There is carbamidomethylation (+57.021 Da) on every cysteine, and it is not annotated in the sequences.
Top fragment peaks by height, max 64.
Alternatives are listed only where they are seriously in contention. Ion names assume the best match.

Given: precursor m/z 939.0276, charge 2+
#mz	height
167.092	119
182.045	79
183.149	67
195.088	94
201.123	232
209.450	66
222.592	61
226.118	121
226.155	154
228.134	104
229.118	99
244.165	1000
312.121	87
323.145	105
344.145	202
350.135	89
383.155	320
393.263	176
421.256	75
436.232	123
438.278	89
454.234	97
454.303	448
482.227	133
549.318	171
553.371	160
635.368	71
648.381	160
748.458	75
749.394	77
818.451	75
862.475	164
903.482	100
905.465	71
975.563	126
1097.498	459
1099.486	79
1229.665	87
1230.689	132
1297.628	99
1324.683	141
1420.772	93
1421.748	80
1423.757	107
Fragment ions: y2-H2O = 226.155; y2 = 244.165; GHQ internal = 323.145; SFD internal = 350.135; a4 = 393.263; b4 = 421.256; LGHQ internal = 436.232; y4 = 454.303; b5 = 549.318; y5 = 553.371; b6 = 648.381; b8 = 862.475; b9 = 975.563; b12 = 1324.683; b13 = 1423.757
Candidate peptides:
1) ILGHQVVDISFDVPLPK [0.99]
Monoisotopic mass: 1876.0458 Da; Error: -2.8 ppm; Explained intensity: 48%; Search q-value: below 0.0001; Species: Saccharomyces cerevisiae; Residues the ladder does not order: I1-H4, V7-D8, S10-D12, P14-L15, P16-K17

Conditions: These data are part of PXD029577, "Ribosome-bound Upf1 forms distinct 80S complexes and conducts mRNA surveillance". Species sampled: Saccharomyces cerevisiae. Recorded for this sample: method: Orbitrap Fusion Lumos, C-terminal FLAG tag dataset. The peptides result from digestion with trypsin.